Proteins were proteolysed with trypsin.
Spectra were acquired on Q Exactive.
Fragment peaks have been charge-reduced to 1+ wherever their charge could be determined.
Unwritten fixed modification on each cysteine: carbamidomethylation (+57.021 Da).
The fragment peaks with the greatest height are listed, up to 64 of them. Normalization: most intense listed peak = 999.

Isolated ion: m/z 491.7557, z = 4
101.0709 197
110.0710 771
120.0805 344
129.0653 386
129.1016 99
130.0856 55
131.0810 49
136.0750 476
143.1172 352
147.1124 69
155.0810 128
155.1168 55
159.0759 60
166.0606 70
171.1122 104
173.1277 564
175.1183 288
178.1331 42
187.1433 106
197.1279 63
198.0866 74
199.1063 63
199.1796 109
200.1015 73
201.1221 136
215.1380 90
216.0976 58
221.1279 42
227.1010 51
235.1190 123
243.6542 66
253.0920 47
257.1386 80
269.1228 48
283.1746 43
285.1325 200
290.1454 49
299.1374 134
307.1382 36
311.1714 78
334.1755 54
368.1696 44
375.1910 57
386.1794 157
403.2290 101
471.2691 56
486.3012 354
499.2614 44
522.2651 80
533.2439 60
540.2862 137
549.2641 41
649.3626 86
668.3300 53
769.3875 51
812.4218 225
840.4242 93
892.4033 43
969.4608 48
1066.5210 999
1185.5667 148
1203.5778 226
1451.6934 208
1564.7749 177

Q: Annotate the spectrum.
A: 175.12 (y1 +R), 290.15 (y2 +D), 403.23 (y3 +I), 540.29 (y4 +H), 769.39 (y6 +TQ), 257.14 (y6³⁺), 840.42 (y7 +A), 969.46 (y8 +E), 1066.52 (y9 +P), 1203.58 (y10 +H), 1451.69 (y12 +TF), 1564.77 (y13 +I), 522.27 (y13³⁺), 129.07 (b2 +AG), 200.10 (b3 +A), 1185.57 (y10-H2O), 269.12 (b4-H2O), 101.07 (a2), 131.08 (internal AS-CO), 159.08 (internal AS), 173.13 (internal SI-CO), 187.14 (internal IT-CO), 197.13 (internal IT-H2O), 198.09 (internal GAS-H2O), 199.11 (internal PE-CO), 201.12 (internal SI), 215.14 (internal IT), 216.10 (internal GAS), 227.10 (internal PE), 235.12 (internal HP), 285.13 (internal FH), 368.17 (internal TFH-H2O), 386.18 (internal TFH), 499.26 (internal ITFH), 110.07 (Imm-H), 120.08 (Imm-F)

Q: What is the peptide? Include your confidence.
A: AGASIITFHPEATQHIDR
How sure: 99%

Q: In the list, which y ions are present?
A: y1, y2, y3, y4, y6, y7, y8, y9, y10, y12 and y13.

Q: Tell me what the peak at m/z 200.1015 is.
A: Ion b3 is the peak at m/z 200.1015: the first 3 residues (AGA), charge 1+.

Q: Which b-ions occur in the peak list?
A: b2 and b3.

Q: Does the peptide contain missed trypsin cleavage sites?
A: The peptide contains none.